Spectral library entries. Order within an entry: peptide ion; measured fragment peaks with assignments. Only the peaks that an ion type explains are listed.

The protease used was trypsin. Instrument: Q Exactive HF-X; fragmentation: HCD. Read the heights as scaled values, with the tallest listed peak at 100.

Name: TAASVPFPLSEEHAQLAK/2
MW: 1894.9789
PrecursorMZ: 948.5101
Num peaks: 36
120.082 13 imm. F
129.104 5 y1-H2O
145.099 6 a2
147.115 6 y1
159.078 3 internal AS
173.094 22 b2
201.125 3 y2-NH3
217.136 11 internal PF-CO
218.153 5 y2
226.122 3 b3-H2O
244.132 22 b3
245.132 14 internal PF
298.180 8 internal PLS
313.154 63 b4-H2O
331.165 28 b4
331.238 5 y3
384.228 12 internal AQLA
402.241 13 a5
412.225 48 b5-H2O
430.236 13 b5
442.273 3 y4-NH3
459.293 3 y4
509.277 3 b6-H2O
530.336 4 y5
611.833 41 y11++
667.397 8 y6
685.362 5 y12++
733.894 43 y13++
796.435 4 y7
925.487 11 y8
1012.523 10 y9
1125.607 2 y10
1222.659 32 y11
1466.784 92 y13
1467.782 100 y13 M+1
1565.862 2 y14
Posterior probability: 99%